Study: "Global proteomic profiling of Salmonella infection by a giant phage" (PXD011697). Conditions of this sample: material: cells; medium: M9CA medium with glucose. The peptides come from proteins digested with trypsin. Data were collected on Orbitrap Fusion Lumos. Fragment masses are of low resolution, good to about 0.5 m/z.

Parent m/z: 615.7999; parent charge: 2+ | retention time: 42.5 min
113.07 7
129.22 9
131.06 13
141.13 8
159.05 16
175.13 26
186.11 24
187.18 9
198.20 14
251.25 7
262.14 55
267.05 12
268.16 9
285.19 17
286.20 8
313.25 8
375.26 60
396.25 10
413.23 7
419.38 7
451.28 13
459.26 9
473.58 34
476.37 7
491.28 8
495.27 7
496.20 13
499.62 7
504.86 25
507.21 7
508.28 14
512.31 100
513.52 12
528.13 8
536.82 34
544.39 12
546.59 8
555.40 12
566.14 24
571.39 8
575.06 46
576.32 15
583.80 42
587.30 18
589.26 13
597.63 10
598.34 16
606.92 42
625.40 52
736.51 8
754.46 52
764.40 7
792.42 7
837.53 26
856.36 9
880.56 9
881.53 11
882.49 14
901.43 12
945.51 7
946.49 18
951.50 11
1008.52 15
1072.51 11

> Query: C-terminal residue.
That is arginine (R).

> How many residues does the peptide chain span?
Length: 11 residues.

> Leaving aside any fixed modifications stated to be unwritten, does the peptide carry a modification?
Yes. Modification(s): oxidation on M5.

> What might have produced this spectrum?
* GTGNM[+15.9949]ELHLSR | confident, 99%

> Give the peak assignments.
a2 at 131.06, b2-H2O at 141.13, b2 at 159.05, y1 at 175.13, y2 at 262.14, y5²⁺ or b4-NH3 at 313.25, y3 at 375.26, y7²⁺ at 451.28, b5-H2O at 459.26, y4-NH3 at 495.27, y8²⁺ at 508.28, y4 at 512.31, y9²⁺ at 536.82, y10²⁺ at 587.30, b6-NH3 at 589.26, precursor-H2O²⁺ at 606.92, y5 at 625.40, y6 at 754.46, b8 at 856.36, y7 at 901.43, b9-H2O at 951.50, y9 at 1072.51

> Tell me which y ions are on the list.
y1, y2, y3, y4, y5, y6, y7, y8, y9 and y10.

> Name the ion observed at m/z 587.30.
The signal at m/z 587.30 corresponds to y10²⁺, namely the last 10 residues (TGNMELHLSR), charge 2+.